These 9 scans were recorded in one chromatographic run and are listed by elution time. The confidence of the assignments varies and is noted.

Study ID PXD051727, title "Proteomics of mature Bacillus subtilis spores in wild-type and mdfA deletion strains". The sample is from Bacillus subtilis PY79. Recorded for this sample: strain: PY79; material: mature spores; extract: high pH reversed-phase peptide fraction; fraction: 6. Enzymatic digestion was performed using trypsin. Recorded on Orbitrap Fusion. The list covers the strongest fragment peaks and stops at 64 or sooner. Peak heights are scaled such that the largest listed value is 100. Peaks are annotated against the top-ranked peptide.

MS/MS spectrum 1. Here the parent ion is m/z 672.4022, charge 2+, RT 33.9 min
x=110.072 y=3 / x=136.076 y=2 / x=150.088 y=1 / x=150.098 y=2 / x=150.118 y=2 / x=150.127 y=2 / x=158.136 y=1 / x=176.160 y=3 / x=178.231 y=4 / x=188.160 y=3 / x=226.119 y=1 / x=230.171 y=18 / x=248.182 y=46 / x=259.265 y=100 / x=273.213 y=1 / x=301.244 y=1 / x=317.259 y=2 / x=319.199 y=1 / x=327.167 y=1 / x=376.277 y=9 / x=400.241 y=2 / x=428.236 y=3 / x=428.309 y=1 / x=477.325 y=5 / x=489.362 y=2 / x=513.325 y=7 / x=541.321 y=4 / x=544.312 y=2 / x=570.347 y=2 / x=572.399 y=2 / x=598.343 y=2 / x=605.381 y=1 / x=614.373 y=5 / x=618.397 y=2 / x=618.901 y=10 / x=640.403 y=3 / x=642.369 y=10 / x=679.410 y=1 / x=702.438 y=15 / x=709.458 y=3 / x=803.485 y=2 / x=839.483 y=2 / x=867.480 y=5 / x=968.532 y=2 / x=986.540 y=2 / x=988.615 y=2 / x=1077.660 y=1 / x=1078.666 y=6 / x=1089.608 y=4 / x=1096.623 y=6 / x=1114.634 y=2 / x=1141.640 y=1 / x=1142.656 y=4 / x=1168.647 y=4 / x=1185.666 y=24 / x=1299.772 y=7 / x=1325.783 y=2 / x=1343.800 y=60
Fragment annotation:
ion	m/z
y1 +K[+229.1629]	376.277
y2 +T	477.325
y3 +Q	605.381
y4 +P	702.438
y5 +T	803.485
b2 +[+229.1629]-Q[-17.0265]S	428.236
b3 +I	541.321
b4 +T	642.369
b6 +PQ	867.480
b7 +T	968.532
a2	400.241
a3	513.325
a4	614.373
a6	839.483
p	1343.800
tag ion	230.171
Likeliest peptide: [+229.1629]-Q[-17.0265]SITPQTK[+229.1629]
Posterior probability: 75%

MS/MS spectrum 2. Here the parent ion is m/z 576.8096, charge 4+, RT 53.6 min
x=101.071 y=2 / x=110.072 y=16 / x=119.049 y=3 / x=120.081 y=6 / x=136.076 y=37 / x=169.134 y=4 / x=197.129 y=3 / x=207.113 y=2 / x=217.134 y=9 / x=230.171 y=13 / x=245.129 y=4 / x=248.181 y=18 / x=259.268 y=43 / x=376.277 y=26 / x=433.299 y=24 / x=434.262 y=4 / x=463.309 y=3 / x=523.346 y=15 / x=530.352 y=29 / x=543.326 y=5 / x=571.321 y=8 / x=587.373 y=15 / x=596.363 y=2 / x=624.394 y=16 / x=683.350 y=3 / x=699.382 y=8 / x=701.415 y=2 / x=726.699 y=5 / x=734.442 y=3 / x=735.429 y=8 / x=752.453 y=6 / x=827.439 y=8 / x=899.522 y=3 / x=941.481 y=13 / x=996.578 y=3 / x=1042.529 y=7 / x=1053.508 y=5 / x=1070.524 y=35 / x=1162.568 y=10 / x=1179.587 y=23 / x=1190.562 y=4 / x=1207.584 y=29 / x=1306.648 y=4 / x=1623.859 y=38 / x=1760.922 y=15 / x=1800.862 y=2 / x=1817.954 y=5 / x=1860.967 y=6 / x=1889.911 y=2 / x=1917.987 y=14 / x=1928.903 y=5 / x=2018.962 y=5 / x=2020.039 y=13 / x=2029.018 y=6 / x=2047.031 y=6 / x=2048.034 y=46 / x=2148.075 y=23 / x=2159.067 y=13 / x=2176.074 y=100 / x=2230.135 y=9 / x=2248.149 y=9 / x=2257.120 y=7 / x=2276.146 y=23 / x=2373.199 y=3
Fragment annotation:
ion	m/z
y1 +K[+229.1629]	376.277
y2 +F	523.346
y3 +T	624.394
y4 +Q	752.453
y5 +F	899.522
y6 +P	996.578
b2 +[+229.1629]-FG	434.262
b3 +H	571.321
b4 +Q	699.382
b5 +Q	827.439
b6 +N	941.481
b7 +E	1070.524
b8 +H	1207.584
b9 +V	1306.648
y4-18	734.442
y4-17	735.429
b7-17	1053.508
b8-17	1190.562
a3	543.326
a7	1042.529
a8	1179.587
Q immonium	101.071
H immonium	110.072
F immonium	120.081
tag ion	230.171
Likeliest peptide: [+229.1629]-FGHQQNEHVPFQTFK[+229.1629] with an M+2 precursor
Posterior probability: 99%

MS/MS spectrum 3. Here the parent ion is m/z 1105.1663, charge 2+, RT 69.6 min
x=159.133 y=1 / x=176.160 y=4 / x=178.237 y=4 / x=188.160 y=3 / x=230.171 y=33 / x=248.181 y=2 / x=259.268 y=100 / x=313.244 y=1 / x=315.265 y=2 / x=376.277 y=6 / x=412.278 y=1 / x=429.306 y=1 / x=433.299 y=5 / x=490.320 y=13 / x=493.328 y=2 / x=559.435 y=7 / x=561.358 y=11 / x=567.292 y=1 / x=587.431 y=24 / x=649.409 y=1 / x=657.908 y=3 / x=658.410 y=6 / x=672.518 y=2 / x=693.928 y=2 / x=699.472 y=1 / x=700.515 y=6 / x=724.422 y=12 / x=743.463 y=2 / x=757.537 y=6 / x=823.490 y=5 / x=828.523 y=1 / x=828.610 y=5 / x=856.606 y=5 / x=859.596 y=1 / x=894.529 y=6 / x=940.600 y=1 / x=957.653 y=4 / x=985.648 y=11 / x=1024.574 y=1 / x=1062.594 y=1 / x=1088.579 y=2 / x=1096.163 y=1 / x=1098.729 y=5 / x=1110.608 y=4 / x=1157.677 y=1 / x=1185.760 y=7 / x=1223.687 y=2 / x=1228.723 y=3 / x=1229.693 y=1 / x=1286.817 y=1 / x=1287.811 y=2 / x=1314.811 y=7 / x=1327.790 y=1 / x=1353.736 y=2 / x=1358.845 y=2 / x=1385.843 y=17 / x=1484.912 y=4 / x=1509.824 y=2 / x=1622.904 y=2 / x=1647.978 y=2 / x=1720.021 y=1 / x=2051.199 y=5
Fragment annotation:
ion	m/z
y1 +K[+229.1629]	376.277
y2 +G	433.299
y3 +G	490.320
y4 +A	561.358
y5 +Y	724.422
y6 +V	823.490
y7 +A	894.529
y9 +SE	1110.608
y10 +L	1223.687
b1 +[+229.1629]-K[+229.1629]	587.431
b2 +L	700.515
b3 +G	757.537
b4 +V	856.606
b5 +E	985.648
b6 +L	1098.729
b7 +S	1185.760
b8 +E	1314.811
b8^2	657.908
b9 +A	1385.843
b10 +V	1484.912
b11 +Y	1647.978
a1	559.435
a2	672.518
a4	828.610
a5	957.653
a8	1286.817
p-17^2	1096.163
tag ion	230.171
b8^2 13C	658.410
a8 13C	1287.811
Likeliest peptide: [+229.1629]-K[+229.1629]LGVELSEAVYAGGK[+229.1629] with an M+1 precursor
Posterior probability: 99%

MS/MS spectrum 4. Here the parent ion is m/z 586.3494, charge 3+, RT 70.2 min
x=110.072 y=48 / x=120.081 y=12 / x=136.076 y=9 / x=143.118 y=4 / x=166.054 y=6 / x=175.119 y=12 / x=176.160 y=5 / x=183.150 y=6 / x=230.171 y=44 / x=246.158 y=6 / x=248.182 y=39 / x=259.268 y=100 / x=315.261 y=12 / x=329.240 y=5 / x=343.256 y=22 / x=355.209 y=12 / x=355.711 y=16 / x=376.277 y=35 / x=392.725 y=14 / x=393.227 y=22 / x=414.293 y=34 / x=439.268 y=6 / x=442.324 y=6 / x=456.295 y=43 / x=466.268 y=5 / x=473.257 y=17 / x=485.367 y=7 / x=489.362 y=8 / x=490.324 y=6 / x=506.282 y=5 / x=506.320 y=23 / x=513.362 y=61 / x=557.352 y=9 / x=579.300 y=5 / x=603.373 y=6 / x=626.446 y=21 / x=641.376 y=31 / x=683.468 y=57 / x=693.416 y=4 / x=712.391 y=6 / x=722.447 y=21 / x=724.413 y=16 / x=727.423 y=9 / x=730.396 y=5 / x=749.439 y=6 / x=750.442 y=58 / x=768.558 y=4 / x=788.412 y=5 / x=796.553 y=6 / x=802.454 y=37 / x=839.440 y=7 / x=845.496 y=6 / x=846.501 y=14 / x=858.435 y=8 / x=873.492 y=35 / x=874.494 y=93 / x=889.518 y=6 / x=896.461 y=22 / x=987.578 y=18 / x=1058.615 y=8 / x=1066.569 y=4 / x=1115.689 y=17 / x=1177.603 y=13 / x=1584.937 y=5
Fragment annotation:
ion	m/z
y1 +R	175.119
y2 +A	246.158
y4 +PI	456.295
y6 +GQ	641.376
y7 +M[+15.9949]	788.412
b1 +[+229.1629]-I	343.256
b2 +A	414.293
b3 +V	513.362
b4 +I	626.446
b5 +G	683.468
b6 +L	796.553
y4-17	439.268
y7-64	724.413
a1	315.261
a3	485.367
a6	768.558
tag ion	230.171
Likeliest peptide: [+229.1629]-IAVIGLGNM[+15.9949]GQPIAR with an M+2 precursor
Posterior probability: 90%

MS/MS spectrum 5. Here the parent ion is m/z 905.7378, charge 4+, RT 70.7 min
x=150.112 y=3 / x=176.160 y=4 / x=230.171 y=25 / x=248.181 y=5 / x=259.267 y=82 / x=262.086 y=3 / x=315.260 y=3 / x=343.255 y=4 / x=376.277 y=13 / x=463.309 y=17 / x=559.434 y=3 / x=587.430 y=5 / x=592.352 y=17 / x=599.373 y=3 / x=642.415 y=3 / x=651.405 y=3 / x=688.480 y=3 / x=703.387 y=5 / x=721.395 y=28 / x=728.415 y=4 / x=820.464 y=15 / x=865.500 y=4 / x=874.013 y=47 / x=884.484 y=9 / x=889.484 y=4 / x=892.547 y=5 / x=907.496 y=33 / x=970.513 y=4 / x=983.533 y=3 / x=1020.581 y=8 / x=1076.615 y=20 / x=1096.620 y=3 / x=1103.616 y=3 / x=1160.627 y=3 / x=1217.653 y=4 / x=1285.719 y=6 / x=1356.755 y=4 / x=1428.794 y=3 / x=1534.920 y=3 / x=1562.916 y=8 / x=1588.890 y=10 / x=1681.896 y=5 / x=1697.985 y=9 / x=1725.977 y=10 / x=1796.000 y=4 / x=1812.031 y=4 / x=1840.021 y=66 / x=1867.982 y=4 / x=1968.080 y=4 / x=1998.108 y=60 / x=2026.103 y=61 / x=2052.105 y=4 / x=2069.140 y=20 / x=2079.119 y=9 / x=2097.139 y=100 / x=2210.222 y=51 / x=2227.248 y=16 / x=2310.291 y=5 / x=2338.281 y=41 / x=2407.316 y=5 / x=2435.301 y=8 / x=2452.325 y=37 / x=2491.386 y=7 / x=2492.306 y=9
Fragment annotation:
ion	m/z
y1 +K[+229.1629]	376.277
y2 +S	463.309
y3 +E	592.352
y4 +E	721.395
y5 +V	820.464
y6 +S	907.496
y7 +I	1020.581
b1 +[+229.1629]-K[+229.1629]	587.430
b2 +T	688.480
b5 +WSD	1076.615
b7 +EK[+229.1629]	1562.916
b8 +Y	1725.977
b9 +N	1840.021
b10 +W	2026.103
b11 +A	2097.139
b12 +L	2210.222
b13 +Q	2338.281
b14 +N	2452.325
y4-18	703.387
y6-18	889.484
y8-64	1103.616
b11-18	2079.119
b12-18^2	1096.620
b14-17	2435.301
b14-18^2	1217.653
a1	559.434
a7	1534.920
a8	1697.985
a9	1812.031
a10	1998.108
a11	2069.140
a13	2310.291
int. NM[+15.9949]	262.086
tag ion	230.171
Likeliest peptide: [+229.1629]-K[+229.1629]TWSDEK[+229.1629]YNWALQNM[+15.9949]ISVEESK[+229.1629] with an M+1 precursor
Posterior probability: 95%

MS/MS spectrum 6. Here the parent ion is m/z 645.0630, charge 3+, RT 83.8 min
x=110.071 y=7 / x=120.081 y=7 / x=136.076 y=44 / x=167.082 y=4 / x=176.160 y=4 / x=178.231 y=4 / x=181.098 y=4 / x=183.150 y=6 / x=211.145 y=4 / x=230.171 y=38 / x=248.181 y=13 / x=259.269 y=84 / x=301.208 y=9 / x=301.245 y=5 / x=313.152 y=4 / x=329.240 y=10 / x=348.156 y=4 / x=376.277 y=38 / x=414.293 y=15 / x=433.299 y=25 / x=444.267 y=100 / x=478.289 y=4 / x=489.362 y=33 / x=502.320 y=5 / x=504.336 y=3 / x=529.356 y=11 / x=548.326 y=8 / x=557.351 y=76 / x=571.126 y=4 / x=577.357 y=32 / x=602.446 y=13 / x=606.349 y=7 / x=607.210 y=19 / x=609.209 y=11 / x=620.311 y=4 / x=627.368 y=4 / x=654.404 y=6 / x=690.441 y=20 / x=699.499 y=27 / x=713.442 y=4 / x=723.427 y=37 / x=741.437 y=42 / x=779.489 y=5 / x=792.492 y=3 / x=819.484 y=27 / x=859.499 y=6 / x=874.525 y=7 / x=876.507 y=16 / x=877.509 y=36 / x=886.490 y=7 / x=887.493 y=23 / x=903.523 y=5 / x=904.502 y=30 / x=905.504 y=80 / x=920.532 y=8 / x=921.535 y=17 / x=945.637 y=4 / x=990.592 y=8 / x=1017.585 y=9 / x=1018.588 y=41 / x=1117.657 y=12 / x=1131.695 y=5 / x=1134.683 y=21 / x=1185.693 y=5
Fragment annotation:
ion	m/z
y1 +K[+229.1629]	376.277
y2 +L	489.362
y3 +L	602.446
y4 +P	699.499
b1 +[+229.1629]-A	301.208
b2 +I	414.293
b3 +Y	577.357
b4 +I	690.441
b5 +E	819.484
b6 +T	920.532
b7 +P	1017.585
int. PTN	313.152
Y immonium	136.076
tag ion	230.171
b6 13C	921.535
b7 13C	1018.588
Likeliest peptide: [+229.1629]-AIYIETPTNPLLK[+229.1629] with an M+2 precursor
Posterior probability: 99%

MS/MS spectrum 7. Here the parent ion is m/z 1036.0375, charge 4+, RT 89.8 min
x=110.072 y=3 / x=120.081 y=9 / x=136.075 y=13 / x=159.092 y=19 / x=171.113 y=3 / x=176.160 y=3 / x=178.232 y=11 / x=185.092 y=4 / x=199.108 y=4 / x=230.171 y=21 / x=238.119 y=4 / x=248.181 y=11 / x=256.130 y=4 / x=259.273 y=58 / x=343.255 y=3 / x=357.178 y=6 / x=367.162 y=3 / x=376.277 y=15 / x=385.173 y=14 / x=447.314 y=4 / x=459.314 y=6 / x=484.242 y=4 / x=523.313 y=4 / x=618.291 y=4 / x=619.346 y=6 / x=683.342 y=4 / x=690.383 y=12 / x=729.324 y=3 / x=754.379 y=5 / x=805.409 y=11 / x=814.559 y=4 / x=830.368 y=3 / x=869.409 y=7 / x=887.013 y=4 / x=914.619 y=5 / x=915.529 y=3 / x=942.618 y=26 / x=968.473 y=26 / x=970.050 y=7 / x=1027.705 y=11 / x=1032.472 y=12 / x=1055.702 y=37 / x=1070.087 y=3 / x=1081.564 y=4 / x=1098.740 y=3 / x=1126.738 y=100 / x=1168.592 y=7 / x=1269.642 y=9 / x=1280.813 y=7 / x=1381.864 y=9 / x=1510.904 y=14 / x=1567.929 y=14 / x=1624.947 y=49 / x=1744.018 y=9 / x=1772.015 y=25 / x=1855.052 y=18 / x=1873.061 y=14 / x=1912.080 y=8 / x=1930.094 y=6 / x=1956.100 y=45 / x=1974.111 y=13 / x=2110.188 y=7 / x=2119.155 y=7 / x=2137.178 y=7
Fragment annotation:
ion	m/z
y1 +K[+229.1629]	376.277
y2 +M[+15.9949]	523.313
y3 +C[+57.0215]	683.342
y4 +A	754.379
y5 +D	869.409
y6 +Y	1032.472
b1 +[+229.1629]-I	343.255
b3 +K[+229.1629]N	814.559
b4 +Q	942.618
b5 +I	1055.702
b6 +A	1126.738
b8 +PG	1280.813
b9 +T	1381.864
b10 +E	1510.904
b11 +G	1567.929
b12 +G	1624.947
b13 +F	1772.015
b14 +T	1873.061
b15 +T	1974.111
b16 +Y	2137.178
y2-64	459.314
y3-64	619.346
y4-64	690.383
y5-64	805.409
y6-64	968.473
y7-64	1081.564
y8-64	1168.592
y9-64	1269.642
b14-18	1855.052
b15-18	1956.100
b16-18	2119.155
a4	914.619
a5	1027.705
a6	1098.740
a13	1744.018
int. PT-28	171.113
int. PT	199.108
int. PGT-18	238.119
int. PGT	256.130
int. PGTE	385.173
int. PTGEV	484.242
F immonium	120.081
Y immonium	136.075
W immonium	159.092
tag ion	230.171
Likeliest peptide: [+229.1629]-IK[+229.1629]NQIAPGTEGGFTTYWPTGEVTSIYDAC[+57.0215]M[+15.9949]K[+229.1629] with an M+2 precursor
Posterior probability: 99%

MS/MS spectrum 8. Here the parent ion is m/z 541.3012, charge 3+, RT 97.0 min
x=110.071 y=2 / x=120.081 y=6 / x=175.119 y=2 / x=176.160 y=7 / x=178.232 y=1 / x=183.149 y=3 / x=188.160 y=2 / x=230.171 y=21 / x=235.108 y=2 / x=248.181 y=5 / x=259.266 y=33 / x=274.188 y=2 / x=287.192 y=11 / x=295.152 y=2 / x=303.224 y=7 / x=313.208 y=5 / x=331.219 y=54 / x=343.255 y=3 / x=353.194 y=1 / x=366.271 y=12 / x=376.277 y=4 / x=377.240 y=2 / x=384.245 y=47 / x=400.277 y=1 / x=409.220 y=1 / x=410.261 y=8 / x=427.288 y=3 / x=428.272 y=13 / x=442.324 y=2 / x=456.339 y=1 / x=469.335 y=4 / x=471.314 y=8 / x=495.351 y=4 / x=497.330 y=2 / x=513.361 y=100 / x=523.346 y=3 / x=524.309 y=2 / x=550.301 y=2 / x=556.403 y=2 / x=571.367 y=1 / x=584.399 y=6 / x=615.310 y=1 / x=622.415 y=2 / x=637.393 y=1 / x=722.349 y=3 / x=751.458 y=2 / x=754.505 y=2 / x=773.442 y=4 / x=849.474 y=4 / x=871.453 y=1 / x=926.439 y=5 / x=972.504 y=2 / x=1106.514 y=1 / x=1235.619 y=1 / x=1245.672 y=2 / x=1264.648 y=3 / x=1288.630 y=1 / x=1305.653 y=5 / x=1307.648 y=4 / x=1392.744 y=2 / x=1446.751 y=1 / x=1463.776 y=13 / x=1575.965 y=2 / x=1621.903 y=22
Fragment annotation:
ion	m/z
y1 +K[+229.1629]	376.277
y3 +FV	622.415
y4 +E[+21.9819]	773.442
y8	1245.672
b1 +[+229.1629]-F	377.240
b2 +F	524.309
b3 +L	637.393
b5 +PD	849.474
p	1621.903
F immonium	120.081
tag ion	230.171
Likeliest peptide: [+229.1629]-FFLPDEFVK[+229.1629], carrying a sodium ion in place of a proton (+21.982 Da) at an undetermined site
Posterior probability: 40%

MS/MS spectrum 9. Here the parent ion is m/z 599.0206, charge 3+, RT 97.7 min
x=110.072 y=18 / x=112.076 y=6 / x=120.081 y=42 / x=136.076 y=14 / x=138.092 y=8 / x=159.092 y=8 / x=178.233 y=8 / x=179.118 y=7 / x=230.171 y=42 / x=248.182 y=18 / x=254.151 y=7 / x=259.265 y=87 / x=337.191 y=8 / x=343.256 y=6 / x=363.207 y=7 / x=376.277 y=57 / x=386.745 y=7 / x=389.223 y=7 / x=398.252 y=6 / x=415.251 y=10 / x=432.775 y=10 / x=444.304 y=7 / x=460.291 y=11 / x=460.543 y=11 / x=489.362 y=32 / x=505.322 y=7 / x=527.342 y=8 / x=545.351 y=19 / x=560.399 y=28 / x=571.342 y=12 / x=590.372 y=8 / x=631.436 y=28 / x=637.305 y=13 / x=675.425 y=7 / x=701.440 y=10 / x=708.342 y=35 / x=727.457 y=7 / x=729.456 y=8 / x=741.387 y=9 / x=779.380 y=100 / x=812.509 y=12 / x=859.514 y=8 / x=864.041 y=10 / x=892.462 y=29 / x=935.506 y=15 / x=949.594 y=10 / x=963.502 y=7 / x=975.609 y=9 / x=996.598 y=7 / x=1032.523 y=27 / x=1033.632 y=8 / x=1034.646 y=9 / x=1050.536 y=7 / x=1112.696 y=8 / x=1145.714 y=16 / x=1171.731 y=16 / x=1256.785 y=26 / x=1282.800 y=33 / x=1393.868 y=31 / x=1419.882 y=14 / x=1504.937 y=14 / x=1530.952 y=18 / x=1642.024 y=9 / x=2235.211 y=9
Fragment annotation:
ion	m/z
y1 +K[+229.1629]	376.277
y2 +L	489.362
y3 +A	560.399
y4 +A	631.436
b3 +[+229.1629]-DYE	637.305
b4 +A	708.342
b5 +A	779.380
b6 +L	892.462
b7 +A	963.502
b8 +S	1050.536
b8-18	1032.523
a7	935.506
Y immonium	136.076
tag ion	230.171
Likeliest peptide: [+229.1629]-DYEAALASLAALK[+229.1629] with an M+1 precursor
Posterior probability: 99%